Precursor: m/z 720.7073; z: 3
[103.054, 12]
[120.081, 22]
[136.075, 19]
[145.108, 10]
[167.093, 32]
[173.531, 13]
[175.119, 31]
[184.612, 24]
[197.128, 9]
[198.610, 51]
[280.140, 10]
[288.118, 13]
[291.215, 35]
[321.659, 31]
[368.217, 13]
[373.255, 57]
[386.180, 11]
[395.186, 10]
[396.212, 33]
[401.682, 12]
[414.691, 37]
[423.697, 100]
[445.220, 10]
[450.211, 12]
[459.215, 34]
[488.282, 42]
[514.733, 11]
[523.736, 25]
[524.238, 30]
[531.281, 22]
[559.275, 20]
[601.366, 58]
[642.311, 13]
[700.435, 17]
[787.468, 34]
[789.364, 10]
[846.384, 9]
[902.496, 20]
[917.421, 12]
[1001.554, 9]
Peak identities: 175.119 y1+ +R, 373.255 y3+ +VV, 488.282 y4+ +D, 601.366 y5+ +L, 700.435 y6+ +V, 787.468 y7+ +S, 902.496 y8+ +D, 1001.554 y9+ +V, 396.212 b2+ +[iTRAQ4plex]-GH[Carbamidomethyl], 198.610 b2++, 559.275 b3+ +Y, 280.140 b3++, 789.364 b5+ +TE, 395.186 b5++, 846.384 b6+ +G, 423.697 b6++, 917.421 b7+ +A, 459.215 b7++, 523.736 b8++ +E, 642.311 b4-H2O+, 321.659 b4-H2O++, 386.180 b5-H2O++, 414.691 b6-H2O++, 450.211 b7-H2O++, 514.733 b8-H2O++, 368.217 a2+, 531.281 a3+, 288.118 int TEG, 136.075 imm(Y), 145.108 cleaved tag, 524.238 b8++ 13C
Match: [iTRAQ4plex]-GH[Carbamidomethyl]YTEGAELVDSVLDVVR [favoured]
Observed mass: 2159.100 Da

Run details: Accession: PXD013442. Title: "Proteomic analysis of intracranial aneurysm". The sample was prepared from Homo sapiens. Experimental condition: material: brain vessel tissue; groups in itraq mix: control and three intracranial aneurysm subgroups (pooled). Digested with trypsin. Instrument used: LTQ Orbitrap. Fragmentation used: HCD.